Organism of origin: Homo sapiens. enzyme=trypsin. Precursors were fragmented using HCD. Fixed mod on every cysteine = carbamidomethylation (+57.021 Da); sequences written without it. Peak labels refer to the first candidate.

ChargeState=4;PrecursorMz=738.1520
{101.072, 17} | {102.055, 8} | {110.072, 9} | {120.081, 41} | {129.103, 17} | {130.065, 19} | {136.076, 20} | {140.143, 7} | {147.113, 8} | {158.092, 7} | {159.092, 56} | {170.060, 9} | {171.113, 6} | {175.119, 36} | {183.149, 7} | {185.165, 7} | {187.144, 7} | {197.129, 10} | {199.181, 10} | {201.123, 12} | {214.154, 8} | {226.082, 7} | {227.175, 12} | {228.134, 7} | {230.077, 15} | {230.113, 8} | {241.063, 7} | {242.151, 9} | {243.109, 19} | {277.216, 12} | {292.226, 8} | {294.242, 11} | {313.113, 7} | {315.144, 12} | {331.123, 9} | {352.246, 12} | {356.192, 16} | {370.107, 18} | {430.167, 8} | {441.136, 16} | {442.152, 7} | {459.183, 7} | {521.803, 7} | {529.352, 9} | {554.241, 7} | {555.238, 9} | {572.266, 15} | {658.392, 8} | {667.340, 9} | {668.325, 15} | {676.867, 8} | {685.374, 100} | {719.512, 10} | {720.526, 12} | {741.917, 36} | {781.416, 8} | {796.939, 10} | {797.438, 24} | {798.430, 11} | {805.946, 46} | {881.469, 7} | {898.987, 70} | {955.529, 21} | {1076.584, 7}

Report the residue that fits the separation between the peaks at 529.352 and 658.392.
Gap: 129.040 | Match: glutamate (E) | Residue mass: 129.043

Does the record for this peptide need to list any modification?
No.

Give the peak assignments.
- 175.12: y1 +R
- 529.35: y5
- 658.39: y6 +E
- 521.80: y9(2+) +RVE
- 685.37: y12(2+) +PTE
- 741.92: y13(2+) +L
- 805.95: y14(2+) +Q
- 898.99: y15(2+) +W
- 955.53: y16(2+) +L
- 1076.58: y18(2+) +NQ
- 230.08: b2 +DN
- 331.12: b3 +T
- 459.18: b4 +Q
- 572.27: b5 +L
- 798.43: b7 +LI
- 158.09: y1-NH3
- 676.87: y12-NH3(2+)
- 796.94: y14-H2O(2+)
- 797.44: y14-NH3(2+)
- 313.11: b3-H2O
- 442.15: b4-NH3
- 555.24: b5-NH3
- 667.34: b6-H2O
- 668.33: b6-NH3
- 781.42: b7-NH3
- 171.11: VA internal
- 199.18: LL-CO internal
- 214.15: QL-CO internal
- 227.18: LL internal
- 228.13: IN internal
- 230.11: TQ internal
- 242.15: QL internal
- 243.11: NQ internal
- 315.14: WQ internal
- 356.19: INQ internal
- 101.07: Imm-Q
- 102.06: Imm-E
- 159.09: Imm-W

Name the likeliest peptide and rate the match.
DNTQLLINQLWQLPTERVEEAIVAR
Assignment confidence: almost certain

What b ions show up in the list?
b2, b3, b4, b5 and b7.